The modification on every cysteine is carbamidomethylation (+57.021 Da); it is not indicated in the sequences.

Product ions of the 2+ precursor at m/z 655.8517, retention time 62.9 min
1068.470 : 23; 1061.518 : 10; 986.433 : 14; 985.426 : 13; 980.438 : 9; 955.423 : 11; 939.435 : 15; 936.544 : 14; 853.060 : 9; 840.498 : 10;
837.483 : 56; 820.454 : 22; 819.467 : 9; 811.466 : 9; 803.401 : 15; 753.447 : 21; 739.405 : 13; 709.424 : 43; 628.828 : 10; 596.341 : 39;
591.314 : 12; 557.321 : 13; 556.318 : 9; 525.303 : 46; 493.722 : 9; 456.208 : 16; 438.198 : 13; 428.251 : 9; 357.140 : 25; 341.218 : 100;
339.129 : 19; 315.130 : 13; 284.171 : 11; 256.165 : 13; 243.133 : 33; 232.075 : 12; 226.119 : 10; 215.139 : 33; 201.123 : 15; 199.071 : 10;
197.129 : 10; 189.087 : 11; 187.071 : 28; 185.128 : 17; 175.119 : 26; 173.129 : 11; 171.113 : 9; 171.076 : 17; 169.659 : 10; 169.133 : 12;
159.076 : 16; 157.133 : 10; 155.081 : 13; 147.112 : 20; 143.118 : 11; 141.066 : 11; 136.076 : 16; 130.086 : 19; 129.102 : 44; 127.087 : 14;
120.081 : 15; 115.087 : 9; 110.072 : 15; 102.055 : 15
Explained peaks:
y1 147.112
y3 341.218
y4 428.251
y5 525.303
y6 596.341
y7 709.424
y8 837.483
y9 936.544
b2 187.071
y1-H2O 129.102
y1-NH3 130.086
y8-H2O 819.467
y8-NH3 820.454
b4-H2O 357.140
b5-H2O 456.208
a2 159.076
Peptide candidates:
- ADSTVQLAPSPPK (near certain)
PTMs: none
Elemental formula: C57H95N15O20
Share of listed intensity explained: 43%
Bonds covered: 9 of 12
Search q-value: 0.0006
From protein: Protein piccolo (PCLO, Q9Y6V0)
Residues: 3606-3618
Neutral mass: 1309.689 Da
Stretches of unproven order: A1-D2, S3-T4

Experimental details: Sample: Homo sapiens. Experimental condition: material: brain; extract: sarkosyl-insoluble fraction; clinical group: Parkinson's disease; method: label-free LC-MS/MS, Q Exactive Plus. Protease: trypsin. Fragmentation was carried out by HCD.